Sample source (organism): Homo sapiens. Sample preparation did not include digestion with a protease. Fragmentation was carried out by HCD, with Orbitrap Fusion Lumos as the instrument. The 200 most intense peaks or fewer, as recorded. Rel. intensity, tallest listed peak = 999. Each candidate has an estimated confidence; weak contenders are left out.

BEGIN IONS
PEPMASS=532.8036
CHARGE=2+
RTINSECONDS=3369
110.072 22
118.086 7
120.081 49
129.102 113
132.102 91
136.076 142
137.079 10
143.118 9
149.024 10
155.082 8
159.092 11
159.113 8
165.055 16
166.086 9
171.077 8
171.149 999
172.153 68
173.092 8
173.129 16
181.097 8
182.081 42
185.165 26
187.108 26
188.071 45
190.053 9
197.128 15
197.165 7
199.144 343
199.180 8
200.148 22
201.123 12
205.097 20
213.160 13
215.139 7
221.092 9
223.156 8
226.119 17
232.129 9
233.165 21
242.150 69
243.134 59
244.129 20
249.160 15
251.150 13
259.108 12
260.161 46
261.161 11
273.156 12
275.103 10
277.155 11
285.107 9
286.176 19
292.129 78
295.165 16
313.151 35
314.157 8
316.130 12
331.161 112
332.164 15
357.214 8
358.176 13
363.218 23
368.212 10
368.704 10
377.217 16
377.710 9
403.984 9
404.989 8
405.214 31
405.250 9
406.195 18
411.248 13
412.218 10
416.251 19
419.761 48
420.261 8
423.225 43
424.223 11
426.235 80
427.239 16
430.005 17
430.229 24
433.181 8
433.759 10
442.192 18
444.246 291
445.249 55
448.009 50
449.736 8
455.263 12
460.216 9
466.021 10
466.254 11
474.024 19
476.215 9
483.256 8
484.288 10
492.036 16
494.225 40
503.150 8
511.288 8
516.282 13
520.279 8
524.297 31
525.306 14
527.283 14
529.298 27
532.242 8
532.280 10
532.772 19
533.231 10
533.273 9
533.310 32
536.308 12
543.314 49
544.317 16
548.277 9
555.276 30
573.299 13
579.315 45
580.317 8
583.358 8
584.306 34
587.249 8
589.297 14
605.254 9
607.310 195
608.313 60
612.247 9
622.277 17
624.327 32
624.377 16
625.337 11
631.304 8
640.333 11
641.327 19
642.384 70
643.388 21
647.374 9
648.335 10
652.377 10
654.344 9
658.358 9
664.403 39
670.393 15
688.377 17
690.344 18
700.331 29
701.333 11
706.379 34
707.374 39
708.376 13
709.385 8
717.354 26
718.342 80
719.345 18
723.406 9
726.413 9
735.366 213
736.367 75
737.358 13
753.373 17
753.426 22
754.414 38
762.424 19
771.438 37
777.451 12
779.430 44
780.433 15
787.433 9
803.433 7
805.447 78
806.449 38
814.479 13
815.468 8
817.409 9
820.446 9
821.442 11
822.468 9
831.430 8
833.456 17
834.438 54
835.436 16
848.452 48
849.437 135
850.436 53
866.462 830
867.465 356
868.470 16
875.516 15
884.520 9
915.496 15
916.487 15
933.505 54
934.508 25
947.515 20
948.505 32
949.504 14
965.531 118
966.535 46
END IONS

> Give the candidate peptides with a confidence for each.
* VVSDKIYQI, probability 0.99

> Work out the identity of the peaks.
132.102 y1; 136.076 imm. Y; 137.079 imm. Y M+1; 159.113 int. VS-CO; 171.149 a2; 172.153 a2 M+1; 187.108 int. VS; 199.144 b2; 200.148 b2 M+1; 242.150 y2-H2O; 243.134 y2-NH3; 244.129 int. DK; 249.160 int. IY-CO; 260.161 y2; 261.161 y2 M+1; 277.155 int. IY; 286.176 b3; 292.129 int. YQ; 313.151 int. SDK-H2O; 314.157 int. SDK-H2O M+1; 331.161 int. SDK; 332.164 int. SDK M+1; 357.214 int. DKI; 405.214 y3-H2O; 405.250 int. KIY; 406.195 y3-NH3; 423.225 y3; 430.229 int. VSDK; 444.246 int. SDKI; 445.249 int. SDKI M+1; 511.288 b5-H2O; 520.279 int. DKIY; 529.298 b5; 533.310 int. KIYQ; 536.308 y4; 624.377 b6-H2O; 642.384 b6; 643.388 b6 M+1; 647.374 y5-NH3; 664.403 y5; 777.451 a7; 779.430 y6; 780.433 y6 M+1; 787.433 b7-H2O; 805.447 b7; 806.449 b7 M+1; 848.452 y7-H2O; 849.437 y7-NH3; 850.436 y7-NH3 M+1; 866.462 y7; 867.465 y7 M+1; 868.470 y7 M+2; 915.496 b8-H2O; 933.505 b8; 934.508 b8 M+1; 947.515 y8-H2O; 948.505 y8-NH3; 949.504 y8-NH3 M+1; 965.531 y8; 966.535 y8 M+1

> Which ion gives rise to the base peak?
You are looking at a2 at m/z 171.149, which corresponds to the first 2 residues (VV), charge 1+, minus CO.

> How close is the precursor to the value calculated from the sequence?
The mass error is +1.2 ppm, as the calculated m/z is 532.8030.

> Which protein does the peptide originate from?
Phosphoglucomutase-like protein 5 (PGM5, Q15124), residues 147 to 155.

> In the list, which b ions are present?
b2, b3, b5, b6, b7 and b8.